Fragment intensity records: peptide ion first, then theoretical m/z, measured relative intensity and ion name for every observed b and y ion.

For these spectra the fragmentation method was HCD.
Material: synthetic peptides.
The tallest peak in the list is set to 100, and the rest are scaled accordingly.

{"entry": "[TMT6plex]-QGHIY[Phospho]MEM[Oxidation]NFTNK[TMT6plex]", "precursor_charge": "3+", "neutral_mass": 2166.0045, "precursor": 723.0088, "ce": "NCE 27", "peaks": [[120.081,1,"immonium F"],[276.658,6,"b3(2+)"],[333.200,8,"b4(2+)"],[358.229,2,"b1"],[369.721,2,"y4(2+)"],[376.276,21,"y1"],[415.250,2,"b2"],[426.742,2,"y5(2+)"],[454.715,50,"b5(2+)"],[490.319,48,"y2"],[500.260,5,"y6(2+)"],[520.235,15,"b6(2+)"],[552.309,19,"b3"],[564.781,1,"y7(2+)"],[584.757,47,"b7(2+)"],[591.366,100,"y3"],[630.302,3,"y8(2+)"],[658.274,51,"b8(2+)"],[665.393,17,"b4"],[715.296,82,"b9(2+)"],[738.435,34,"y4"],[751.817,2,"y9(2+)"],[788.830,38,"b10(2+)"],[808.359,2,"y10(2+)"],[839.354,4,"b11(2+)"],[852.478,26,"y5"],[896.375,3,"b12(2+)"],[908.423,7,"b5"],[999.513,4,"y6"],[1039.463,3,"b6"],[1128.556,2,"y7"],[1168.506,4,"b7"],[1259.596,2,"y8"],[1315.541,2,"b8"]]}

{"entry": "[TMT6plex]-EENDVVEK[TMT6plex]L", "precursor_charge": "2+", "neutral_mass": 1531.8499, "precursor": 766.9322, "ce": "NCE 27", "peaks": [[359.213,26,"b1"],[488.255,21,"b2"],[489.360,47,"y2"],[602.298,10,"b3"],[618.402,22,"y3"],[701.385,100,"b8(2+)"],[717.325,92,"b4"],[717.471,27,"y4"],[816.394,20,"b5"],[816.539,76,"y5"],[915.462,21,"b6"],[931.566,5,"y6"],[1044.505,27,"b7"],[1045.609,13,"y7"],[1174.652,14,"y8"]]}

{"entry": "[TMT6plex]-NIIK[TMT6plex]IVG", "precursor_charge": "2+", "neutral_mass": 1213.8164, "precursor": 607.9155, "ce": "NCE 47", "peaks": [[344.213,100,"b1"],[457.297,67,"b2"],[464.323,24,"b4(2+)"],[520.865,4,"b5(2+)"],[570.381,34,"b3"],[645.450,11,"y4"],[758.534,5,"y5"],[871.618,2,"y6"]]}

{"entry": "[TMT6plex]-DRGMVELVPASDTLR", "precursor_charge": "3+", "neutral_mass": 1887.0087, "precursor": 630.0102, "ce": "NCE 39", "peaks": [[175.119,41,"y1"],[251.153,3,"b2(2+)"],[279.664,2,"b3(2+)"],[288.203,3,"y2"],[345.184,5,"b4(2+)"],[380.203,21,"y7(2+)"],[389.251,33,"y3"],[394.718,6,"b5(2+)"],[459.239,100,"b6(2+)"],[501.298,2,"b2"],[504.278,3,"y4"],[515.781,56,"b7(2+)"],[565.315,30,"b8(2+)"],[591.310,14,"y5"],[613.842,2,"b9(2+)"],[649.360,3,"b10(2+)"],[662.347,20,"y6"],[665.855,2,"y12(2+)"],[689.360,2,"b4"],[750.390,5,"b12(2+)"],[759.400,79,"y7"],[772.417,4,"y14(2+)"],[788.429,6,"b5"],[800.914,1,"b13(2+)"],[857.456,2,"b14(2+)"],[858.468,6,"y8"],[917.471,22,"b6"],[971.552,4,"y9"],[1030.555,11,"b7"],[1100.595,2,"y10"],[1129.624,5,"b8"]]}